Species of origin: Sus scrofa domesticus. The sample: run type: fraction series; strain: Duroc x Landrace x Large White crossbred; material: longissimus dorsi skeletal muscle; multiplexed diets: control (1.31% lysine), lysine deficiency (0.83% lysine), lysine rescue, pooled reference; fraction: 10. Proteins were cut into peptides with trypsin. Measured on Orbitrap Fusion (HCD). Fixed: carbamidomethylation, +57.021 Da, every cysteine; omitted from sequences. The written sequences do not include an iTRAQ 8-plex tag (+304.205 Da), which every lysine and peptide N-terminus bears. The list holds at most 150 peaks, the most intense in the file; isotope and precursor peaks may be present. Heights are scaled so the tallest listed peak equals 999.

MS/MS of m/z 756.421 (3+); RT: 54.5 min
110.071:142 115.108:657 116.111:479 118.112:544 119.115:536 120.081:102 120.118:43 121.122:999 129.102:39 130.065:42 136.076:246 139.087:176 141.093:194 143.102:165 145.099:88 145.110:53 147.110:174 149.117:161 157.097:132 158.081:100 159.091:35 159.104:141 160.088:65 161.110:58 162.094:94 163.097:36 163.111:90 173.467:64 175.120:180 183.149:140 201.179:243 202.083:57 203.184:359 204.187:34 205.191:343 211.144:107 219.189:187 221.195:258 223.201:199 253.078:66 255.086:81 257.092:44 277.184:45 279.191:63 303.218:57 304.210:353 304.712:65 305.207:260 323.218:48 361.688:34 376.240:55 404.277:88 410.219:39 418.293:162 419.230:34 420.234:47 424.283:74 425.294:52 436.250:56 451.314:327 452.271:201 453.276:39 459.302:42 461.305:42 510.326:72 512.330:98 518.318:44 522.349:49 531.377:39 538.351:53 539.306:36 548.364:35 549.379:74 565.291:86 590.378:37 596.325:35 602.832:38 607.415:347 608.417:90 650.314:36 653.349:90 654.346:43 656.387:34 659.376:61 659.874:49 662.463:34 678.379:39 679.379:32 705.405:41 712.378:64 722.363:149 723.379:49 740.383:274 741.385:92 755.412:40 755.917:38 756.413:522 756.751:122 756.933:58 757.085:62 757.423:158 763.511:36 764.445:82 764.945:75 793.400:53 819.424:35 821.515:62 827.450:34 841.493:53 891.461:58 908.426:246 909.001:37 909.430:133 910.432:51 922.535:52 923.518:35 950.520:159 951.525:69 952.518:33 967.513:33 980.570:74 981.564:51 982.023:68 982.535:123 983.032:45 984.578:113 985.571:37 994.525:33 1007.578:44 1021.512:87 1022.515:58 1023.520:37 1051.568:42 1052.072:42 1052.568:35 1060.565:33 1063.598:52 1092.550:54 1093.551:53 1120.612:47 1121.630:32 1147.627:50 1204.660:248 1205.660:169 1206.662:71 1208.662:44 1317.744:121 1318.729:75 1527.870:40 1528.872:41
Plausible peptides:
- FSGGSPILGYYVDKR, possible, 50%
- FSGGSPIIGYYVDKR, possible, 50%
I/L variants: identical fragment masses.
Measured neutral mass: 2266.241 Da
Assigned peaks under the best match: 115.108 -> tag reporter | 116.111 -> tag reporter | 118.112 -> tag reporter | 119.115 -> tag reporter | 120.118 -> tag reporter | 121.122 -> tag reporter | 136.076 -> immonium Y | 175.120 -> y1 | 202.083 -> int(SGG) | 304.210 -> y2(2+) | 304.712 -> y2(2+)+i | 424.283 -> a1 | 452.271 -> b1 | 453.276 -> b1+i | 539.306 -> b2 | 590.378 -> y2-NH3 | 596.325 -> b3 | 602.832 -> y7(2+) | 607.415 -> y2 | 608.417 -> y2+i | 653.349 -> b4 | 654.346 -> b4+i | 659.376 -> y8(2+) | 659.874 -> y8(2+)+i | 705.405 -> y3-NH3 | 722.363 -> b5-H2O | 740.383 -> b5 | 741.385 -> b5+i | 764.445 -> y10(2+) | 764.945 -> y10(2+)+i | 819.424 -> b6-H2O | 821.515 -> y4 | 827.450 -> y12-H2O(2+) | 950.520 -> b7 | 951.525 -> b7+i | 984.578 -> y5 | 1063.598 -> b8 | 1120.612 -> b9 | 1147.627 -> y6 | 1204.660 -> y7 | 1205.660 -> y7+i | 1206.662 -> y7+2i | 1317.744 -> y8 | 1527.870 -> y10 | 1528.872 -> y10+i